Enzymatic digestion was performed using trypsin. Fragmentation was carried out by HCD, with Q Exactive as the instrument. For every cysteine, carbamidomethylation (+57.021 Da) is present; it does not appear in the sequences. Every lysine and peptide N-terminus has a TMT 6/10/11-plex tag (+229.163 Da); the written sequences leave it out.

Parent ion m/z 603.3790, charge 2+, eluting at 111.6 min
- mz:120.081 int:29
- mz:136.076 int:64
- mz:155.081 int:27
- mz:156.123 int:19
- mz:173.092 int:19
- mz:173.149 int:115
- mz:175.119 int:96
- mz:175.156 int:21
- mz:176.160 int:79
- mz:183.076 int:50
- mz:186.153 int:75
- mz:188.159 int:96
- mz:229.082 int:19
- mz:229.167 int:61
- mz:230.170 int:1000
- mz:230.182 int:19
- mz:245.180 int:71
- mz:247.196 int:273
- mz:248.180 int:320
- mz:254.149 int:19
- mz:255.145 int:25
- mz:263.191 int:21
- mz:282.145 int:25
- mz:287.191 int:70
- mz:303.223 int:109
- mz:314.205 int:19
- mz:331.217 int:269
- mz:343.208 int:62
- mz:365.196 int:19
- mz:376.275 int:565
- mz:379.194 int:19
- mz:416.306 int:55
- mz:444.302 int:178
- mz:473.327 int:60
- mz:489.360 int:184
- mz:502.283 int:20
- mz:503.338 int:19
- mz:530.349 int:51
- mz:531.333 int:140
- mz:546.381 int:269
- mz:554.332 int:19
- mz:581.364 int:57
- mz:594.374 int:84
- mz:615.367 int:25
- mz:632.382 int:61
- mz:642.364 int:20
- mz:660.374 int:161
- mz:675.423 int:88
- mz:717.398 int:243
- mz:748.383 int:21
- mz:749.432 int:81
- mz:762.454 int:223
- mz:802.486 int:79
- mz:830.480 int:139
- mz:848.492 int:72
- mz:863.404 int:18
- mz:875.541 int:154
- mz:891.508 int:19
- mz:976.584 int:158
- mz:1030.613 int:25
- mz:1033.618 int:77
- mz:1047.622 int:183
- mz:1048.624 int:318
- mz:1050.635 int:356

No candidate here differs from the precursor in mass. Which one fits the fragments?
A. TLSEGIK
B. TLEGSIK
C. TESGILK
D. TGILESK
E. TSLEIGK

A, namely TLSEGIK. Number of matched b and y ions: 12 for A, 8 for B, 6 for C, 4 for D and 8 for E.

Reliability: almost certain
Peaks accounted for: 376.275 y1 | 489.360 y2 | 546.381 y3 | 675.423 y4 | 762.454 y5 | 875.541 y6 | 331.217 b1 | 444.302 b2 | 531.333 b3 | 660.374 b4 | 717.398 b5 | 830.480 b6 | 642.364 b4-18 | 303.223 a1 | 416.306 a2 | 503.338 a3 | 632.382 a4 | 802.486 a6 | 594.374 p-18^2 | 230.170 cleaved tag